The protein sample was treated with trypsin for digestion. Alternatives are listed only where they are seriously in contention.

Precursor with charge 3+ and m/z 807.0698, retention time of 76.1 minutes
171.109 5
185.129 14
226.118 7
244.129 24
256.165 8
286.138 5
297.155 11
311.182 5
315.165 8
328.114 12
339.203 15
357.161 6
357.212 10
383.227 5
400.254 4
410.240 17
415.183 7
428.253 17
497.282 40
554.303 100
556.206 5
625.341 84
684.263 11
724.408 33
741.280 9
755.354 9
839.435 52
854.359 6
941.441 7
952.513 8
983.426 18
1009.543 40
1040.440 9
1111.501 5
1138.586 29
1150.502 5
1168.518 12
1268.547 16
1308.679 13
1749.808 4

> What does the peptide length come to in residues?
Residues: 24.

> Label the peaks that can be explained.
y2 at 244.129; y4 at 497.282; y5 at 554.303; y6 at 625.341; y7 at 724.408; y8 at 839.435; y9 at 952.513; y10 at 1009.543; y11 at 1138.586; y13 at 1308.679; b2 at 185.129; b3 at 256.165; b4 at 357.212; b5 at 428.253; b8 at 755.354; b11 at 1111.501; b12 at 1168.518; y2-H2O at 226.118; b4-H2O at 339.203; b5-H2O at 410.240; a5 at 400.254; internal GLD at 286.138; internal GPR at 311.182; internal AATA at 315.165; internal PDD at 328.114; internal PMQ at 357.161; internal EGLD at 415.183; internal PDDPM at 556.206; internal PDDPMQ at 684.263

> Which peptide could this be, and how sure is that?
LAATAPDDPMQGLEGLDVAGPRPQ
Confidence: secure
Lower-ranked matches: none

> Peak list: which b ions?
b2, b3, b4, b5, b8, b11 and b12.